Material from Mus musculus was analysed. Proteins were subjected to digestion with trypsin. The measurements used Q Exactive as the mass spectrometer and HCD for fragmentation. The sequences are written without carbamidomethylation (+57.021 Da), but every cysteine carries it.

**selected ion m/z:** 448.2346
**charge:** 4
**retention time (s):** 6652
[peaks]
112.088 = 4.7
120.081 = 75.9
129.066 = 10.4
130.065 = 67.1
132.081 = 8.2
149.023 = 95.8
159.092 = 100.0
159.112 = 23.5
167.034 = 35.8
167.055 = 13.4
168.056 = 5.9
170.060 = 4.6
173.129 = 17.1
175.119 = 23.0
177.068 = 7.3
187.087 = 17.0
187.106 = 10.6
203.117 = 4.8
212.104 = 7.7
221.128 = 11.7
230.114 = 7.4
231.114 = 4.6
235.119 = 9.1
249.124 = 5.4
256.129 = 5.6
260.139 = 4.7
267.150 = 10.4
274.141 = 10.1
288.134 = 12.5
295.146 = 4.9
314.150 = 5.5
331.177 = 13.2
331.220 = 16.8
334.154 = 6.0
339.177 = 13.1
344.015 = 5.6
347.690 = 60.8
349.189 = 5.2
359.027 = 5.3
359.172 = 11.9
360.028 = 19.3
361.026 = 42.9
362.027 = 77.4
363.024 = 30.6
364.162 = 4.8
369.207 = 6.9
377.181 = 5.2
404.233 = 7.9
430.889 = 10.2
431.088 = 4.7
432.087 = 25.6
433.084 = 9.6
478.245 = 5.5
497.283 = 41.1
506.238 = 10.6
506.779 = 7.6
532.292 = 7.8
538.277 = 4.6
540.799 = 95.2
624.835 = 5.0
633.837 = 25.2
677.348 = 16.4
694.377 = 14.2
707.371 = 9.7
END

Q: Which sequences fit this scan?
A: AGTFFWSVSIPHERR [0.99]

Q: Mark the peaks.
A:
- 159.092: immonium W
- 540.799: y9^2
- 120.081: immonium F
- 347.690: y5^2
- 497.283: y8^2
- 633.837: y10^2
- 159.112: int SV-28
- 175.119: y1
- 331.220: y2
- 677.348: y5-17
- 694.377: y5
- 339.177: y5-17^2
- 359.172: b4-18
- 221.128: int TF-28
- 506.238: b5-18
- 187.106: int SV
- 267.150: int FF-28
- 129.066: b2
- 274.141: int SVS
- 707.371: y11^2
- 235.119: int PH
- 404.233: y6^2
- 212.104: b3-18
- 230.114: b3
- 334.154: int FW
- 256.129: int SVS-18
- 249.124: int TF
- 377.181: b4
- 349.189: a4
- 624.835: y10-18^2
- 295.146: int FF
- 364.162: int PHE
- 112.088: immonium R-17
- 231.114: int TF-18

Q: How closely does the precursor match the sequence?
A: Calculated m/z: 448.2338; error: +1.8 ppm.